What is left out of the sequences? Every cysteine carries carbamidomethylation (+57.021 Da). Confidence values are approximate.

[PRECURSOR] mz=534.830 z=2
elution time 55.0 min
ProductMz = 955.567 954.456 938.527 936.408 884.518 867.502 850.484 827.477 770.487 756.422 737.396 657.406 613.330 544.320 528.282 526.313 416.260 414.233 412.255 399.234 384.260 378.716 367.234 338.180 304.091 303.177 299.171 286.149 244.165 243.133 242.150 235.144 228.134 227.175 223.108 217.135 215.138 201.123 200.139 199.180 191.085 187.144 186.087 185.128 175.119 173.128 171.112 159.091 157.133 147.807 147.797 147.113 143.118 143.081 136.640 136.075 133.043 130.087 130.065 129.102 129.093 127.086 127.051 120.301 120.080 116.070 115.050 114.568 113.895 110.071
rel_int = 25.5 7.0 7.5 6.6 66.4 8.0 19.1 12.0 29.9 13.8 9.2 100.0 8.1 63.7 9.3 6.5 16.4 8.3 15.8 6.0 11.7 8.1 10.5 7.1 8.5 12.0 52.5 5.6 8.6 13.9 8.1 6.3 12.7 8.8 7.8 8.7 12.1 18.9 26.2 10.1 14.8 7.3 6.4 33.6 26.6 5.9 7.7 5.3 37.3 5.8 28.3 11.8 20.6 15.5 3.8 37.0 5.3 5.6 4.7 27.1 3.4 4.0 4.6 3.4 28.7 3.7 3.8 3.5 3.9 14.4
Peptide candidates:
1. LANLLQIQR (0.99)
Modifications: none
Elemental formula: C47H85N15O13
Share of listed intensity explained: 48%
Bonds covered: 8 of 8
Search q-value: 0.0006
Peptide ends: one end was not made by the enzyme
Ions assigned:
157.133,a2
175.119,y1
185.128,b2
186.087,AN internal
199.180,LL-CO internal
200.139,NL-CO internal
227.175,LL internal
228.134,NL internal
242.150,LQ internal
286.149,y2-NH3
299.171,b3
303.177,y2
384.260,a4
399.234,y3-NH3
412.255,b4
416.260,y3
526.313,p-NH3++
544.320,y4
657.406,y5
770.487,y6
867.502,y7-NH3
955.567,y8

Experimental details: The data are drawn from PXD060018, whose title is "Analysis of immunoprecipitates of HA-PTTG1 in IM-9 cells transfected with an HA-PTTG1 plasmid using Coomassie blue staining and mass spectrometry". Sample organism: Homo sapiens. Experimental condition: strain: IM-9; material: cells; genotype: overexpression of HA-PTTG1; treatment: anti-HA immunoprecipitation (bait HA-PTTG1); extract: anti-HA agarose immunoprecipitate, SDS-PAGE gel bands. Cleaved with trypsin. Fragment spectra were generated by HCD and measured on LTQ Orbitrap.